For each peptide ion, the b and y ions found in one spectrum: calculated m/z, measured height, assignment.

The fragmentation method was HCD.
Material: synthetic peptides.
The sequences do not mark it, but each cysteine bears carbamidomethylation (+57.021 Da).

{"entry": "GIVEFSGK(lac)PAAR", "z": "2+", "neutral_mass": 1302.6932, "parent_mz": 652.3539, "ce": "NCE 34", "mz_array": [171.113, 175.119, 246.156, 270.181, 317.193, 336.195, 379.711, 399.224, 414.246, 453.246, 546.292, 565.298, 614.362, 671.383, 758.416, 890.462, 905.484, 1034.526, 1133.595], "intensity_array": [36, 14, 3, 22, 2, 1, 1, 8, 62, 4, 1, 1, 9, 48, 96, 1, 100, 68, 18], "annotation": ["b2", "y1", "y2", "b3", "y3", "y6²⁺", "y7²⁺", "b4", "y4", "y8²⁺", "b5", "b11²⁺", "y5", "y6", "y7", "b8", "y8", "y9", "y10"]}

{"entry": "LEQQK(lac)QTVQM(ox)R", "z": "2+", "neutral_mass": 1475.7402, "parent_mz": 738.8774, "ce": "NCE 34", "mz_array": [175.119, 243.134, 322.154, 371.193, 450.213, 489.755, 499.251, 549.281, 553.785, 650.329, 682.335, 699.367, 778.388, 978.504, 1106.562, 1234.621], "intensity_array": [31, 47, 38, 38, 98, 4, 15, 40, 4, 82, 3, 21, 100, 72, 46, 18], "annotation": ["y1", "b2", "y2", "b3", "y3", "y7²⁺", "b4", "y4", "y8²⁺", "y5", "y10²⁺", "b5", "y6", "y7", "y8", "y9"]}

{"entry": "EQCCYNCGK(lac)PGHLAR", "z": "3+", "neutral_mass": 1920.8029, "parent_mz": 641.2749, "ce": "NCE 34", "mz_array": [175.119, 246.156, 248.653, 258.108, 277.164, 325.690, 359.240, 418.139, 425.748, 496.299, 553.320, 650.373, 850.489, 907.511], "intensity_array": [9, 7, 4, 4, 2, 15, 7, 2, 2, 5, 7, 100, 6, 15], "annotation": ["y1", "y2", "y4²⁺", "b2", "y5²⁺", "y6²⁺", "y3", "b3", "y7²⁺", "y4", "y5", "y6", "y7", "y8"]}

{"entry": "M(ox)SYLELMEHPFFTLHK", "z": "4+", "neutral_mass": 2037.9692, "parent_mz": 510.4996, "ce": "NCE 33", "mz_array": [147.113, 235.075, 284.172, 397.256, 398.138, 445.250, 498.303, 511.222, 513.780, 578.301, 640.265, 643.821, 645.372, 700.363, 753.349, 764.884, 792.440, 889.493, 1026.552, 1155.595], "intensity_array": [11, 59, 34, 12, 84, 10, 13, 21, 23, 7, 10, 30, 12, 19, 3, 6, 11, 100, 6, 4], "annotation": ["y1", "b2", "y2", "y3", "b3", "y7²⁺", "y4", "b4", "y8²⁺", "y9²⁺", "b5", "y10²⁺", "y5", "y11²⁺", "b6", "y12²⁺", "y6", "y7", "y8", "y9"]}

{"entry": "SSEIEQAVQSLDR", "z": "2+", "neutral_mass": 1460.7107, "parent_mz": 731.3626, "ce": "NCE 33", "mz_array": [175.071, 175.119, 290.146, 304.114, 359.198, 403.230, 417.198, 490.262, 546.241, 618.321, 717.389, 745.336, 788.426, 916.485, 1045.527, 1158.611], "intensity_array": [9, 100, 4, 27, 4, 3, 5, 18, 3, 20, 24, 3, 35, 33, 56, 12], "annotation": ["b2", "y1", "y2", "b3", "y6²⁺", "y3", "b4", "y4", "b5", "y5", "y6", "b7", "y7", "y8", "y9", "y10"]}

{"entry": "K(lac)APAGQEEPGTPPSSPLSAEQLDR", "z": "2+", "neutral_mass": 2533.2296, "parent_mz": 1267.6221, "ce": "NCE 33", "mz_array": [175.119, 272.160, 369.213, 403.230, 531.289, 698.857, 731.368, 818.400, 1019.490, 1028.537, 1115.569, 1202.601, 1299.654, 1396.707, 1554.776, 1651.829], "intensity_array": [19, 7, 6, 7, 10, 16, 5, 9, 4, 18, 11, 9, 17, 100, 5, 44], "annotation": ["y1", "b2", "b3", "y3", "y4", "y13²⁺", "y6", "y7", "y19²⁺", "y9", "y10", "y11", "y12", "y13", "y15", "y16"]}

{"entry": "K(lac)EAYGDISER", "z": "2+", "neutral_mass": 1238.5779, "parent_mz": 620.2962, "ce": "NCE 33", "mz_array": [175.119, 330.166, 391.194, 401.203, 468.719, 504.278, 619.305, 676.326, 839.389, 910.427, 936.431, 1039.469, 1065.474], "intensity_array": [27, 31, 6, 33, 2, 27, 4, 38, 40, 100, 3, 35, 6], "annotation": ["y1", "b2", "y3", "b3", "b8²⁺", "y4", "y5", "y6", "y7", "y8", "b8", "y9", "b9"]}